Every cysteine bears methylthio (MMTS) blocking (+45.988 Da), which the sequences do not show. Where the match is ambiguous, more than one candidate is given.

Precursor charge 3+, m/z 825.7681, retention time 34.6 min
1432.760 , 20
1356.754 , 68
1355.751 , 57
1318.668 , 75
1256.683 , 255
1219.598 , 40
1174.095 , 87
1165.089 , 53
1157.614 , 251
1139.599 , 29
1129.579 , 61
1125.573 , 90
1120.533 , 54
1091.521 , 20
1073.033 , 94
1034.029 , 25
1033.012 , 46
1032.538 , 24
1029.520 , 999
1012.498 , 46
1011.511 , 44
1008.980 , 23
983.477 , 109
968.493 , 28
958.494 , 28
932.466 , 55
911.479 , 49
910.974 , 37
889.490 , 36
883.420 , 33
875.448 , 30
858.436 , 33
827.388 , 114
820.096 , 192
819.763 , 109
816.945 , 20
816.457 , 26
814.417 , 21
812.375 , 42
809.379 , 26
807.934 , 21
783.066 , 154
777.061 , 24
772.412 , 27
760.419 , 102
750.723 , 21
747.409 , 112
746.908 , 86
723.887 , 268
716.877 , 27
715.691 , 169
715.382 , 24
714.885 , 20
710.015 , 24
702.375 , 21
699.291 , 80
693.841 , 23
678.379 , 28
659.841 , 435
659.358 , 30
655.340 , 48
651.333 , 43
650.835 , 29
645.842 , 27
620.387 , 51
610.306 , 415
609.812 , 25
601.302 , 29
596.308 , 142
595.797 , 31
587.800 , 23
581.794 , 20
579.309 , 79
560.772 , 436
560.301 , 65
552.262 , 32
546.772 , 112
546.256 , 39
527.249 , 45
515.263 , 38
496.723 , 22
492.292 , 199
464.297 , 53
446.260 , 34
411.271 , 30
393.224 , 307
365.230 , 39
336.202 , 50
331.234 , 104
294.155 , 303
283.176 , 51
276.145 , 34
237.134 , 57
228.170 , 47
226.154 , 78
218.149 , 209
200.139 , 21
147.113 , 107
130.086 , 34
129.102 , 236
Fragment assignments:
* 147.113 = y1
* 218.149 = y2
* 331.234 = y3
* 446.260 = y4
* 560.301 = y5
* 760.419 = y7
* 875.448 = y8
* 932.466 = y9
* 1029.520 = y10
* 515.263 = y10++
* 1157.614 = y11
* 579.309 = y11++
* 1256.683 = y12
* 1355.751 = y13
* 678.379 = y13++
* 746.908 = y14++
* 910.974 = y18++
* 968.493 = y19++
* 1033.012 = y20++
* 1125.573 = y22++
* 1174.095 = y23++
* 783.066 = y23+++
* 226.154 = b2
* 283.176 = b3
* 411.271 = b4
* 655.340 = b6
* 827.388 = b8
* 983.477 = b10
* 1120.533 = b11
* 560.772 = b11++
* 1219.598 = b12
* 610.306 = b12++
* 1318.668 = b13
* 659.841 = b13++
* 723.887 = b14++
* 772.412 = b15++
* 858.436 = b17++
* 958.494 = b19++
* 1073.033 = b21++
* 1129.579 = b22++
* 1165.089 = b23++
* 129.102 = y1-H2O
* 130.086 = y1-NH3
* 200.139 = y2-H2O
* 1011.511 = y10-H2O
* 1012.498 = y10-NH3
* 1139.599 = y11-H2O
* 809.379 = b8-H2O
* 552.262 = b11-NH3++
* 601.302 = b12-H2O++
* 650.835 = b13-H2O++
* 651.333 = b13-NH3++
* 714.885 = b14-H2O++
* 819.763 = parent-H2O+++
* 820.096 = parent-NH3+++
* 228.170 = internal VK
* 237.134 = internal VH
* 294.155 = internal GVH
* 336.202 = internal VHV
* 393.224 = internal GVHV
* 464.297 = internal HVVK
* 527.249 = internal PGKED
* 715.382 = b14-H2O++ M+1
* 747.409 = y14++ M+1
* 911.479 = y18++ M+1
* 1356.754 = y13 M+1
Top hit: KPGKEDGN[+0.9840]GVHVVKPGDTVNDIAK
Match probability: 95%
Theoretical neutral mass: 2474.2765 Da
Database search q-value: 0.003
Protein: Immunoglobulin G-binding protein A (spa, P38507)
Position in protein: 405-428
Protein's organism: Staphylococcus aureus

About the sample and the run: The proteins had been digested by trypsin. Fragment ions were generated by HCD.